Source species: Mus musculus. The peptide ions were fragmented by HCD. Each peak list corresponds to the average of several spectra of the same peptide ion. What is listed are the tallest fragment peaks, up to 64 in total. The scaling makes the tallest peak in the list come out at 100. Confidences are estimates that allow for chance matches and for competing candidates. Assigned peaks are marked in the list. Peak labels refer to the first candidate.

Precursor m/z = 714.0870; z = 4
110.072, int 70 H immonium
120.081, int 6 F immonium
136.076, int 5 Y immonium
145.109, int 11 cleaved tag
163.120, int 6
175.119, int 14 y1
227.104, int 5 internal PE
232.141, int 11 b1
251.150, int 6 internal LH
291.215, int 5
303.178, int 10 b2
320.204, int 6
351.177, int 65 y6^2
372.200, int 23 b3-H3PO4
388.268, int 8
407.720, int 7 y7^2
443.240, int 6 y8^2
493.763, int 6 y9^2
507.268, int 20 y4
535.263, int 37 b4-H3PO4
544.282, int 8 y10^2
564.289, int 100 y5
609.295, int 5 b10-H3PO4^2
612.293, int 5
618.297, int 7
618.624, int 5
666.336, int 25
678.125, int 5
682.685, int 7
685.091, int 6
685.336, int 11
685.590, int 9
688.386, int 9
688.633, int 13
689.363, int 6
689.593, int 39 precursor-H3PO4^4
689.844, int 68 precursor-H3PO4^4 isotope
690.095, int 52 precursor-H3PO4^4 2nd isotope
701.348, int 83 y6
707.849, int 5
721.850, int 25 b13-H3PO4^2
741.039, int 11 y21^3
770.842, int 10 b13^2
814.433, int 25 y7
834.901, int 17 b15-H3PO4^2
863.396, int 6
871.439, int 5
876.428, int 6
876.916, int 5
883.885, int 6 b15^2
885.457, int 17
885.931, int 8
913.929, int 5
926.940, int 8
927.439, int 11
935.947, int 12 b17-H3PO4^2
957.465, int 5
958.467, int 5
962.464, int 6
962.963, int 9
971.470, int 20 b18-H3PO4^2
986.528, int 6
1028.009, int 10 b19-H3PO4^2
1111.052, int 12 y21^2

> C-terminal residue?
It is arginine (R).

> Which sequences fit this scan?
[iTRAQ4plex]-SAS[Phospho]YPC[Carbamidomethyl]ATPRPGAPETTALHGGFQR (0.85); alternatively [iTRAQ4plex]-S[Phospho]ASYPC[Carbamidomethyl]ATPRPGAPETTALHGGFQR (0.10)
Positional isomers that this scan does not fully resolve.

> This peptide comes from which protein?
Autophagy-related protein 9A (Atg9a, Q68FE2), residues 759 to 783.

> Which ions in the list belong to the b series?
b1, b2, b13 and b15.

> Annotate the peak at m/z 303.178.
At m/z 303.178 the ion is b2, which denotes the first 2 residues (SA), charge 1+.

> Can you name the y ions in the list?
y1, y4, y5, y6, y7, y8, y9, y10 and y21.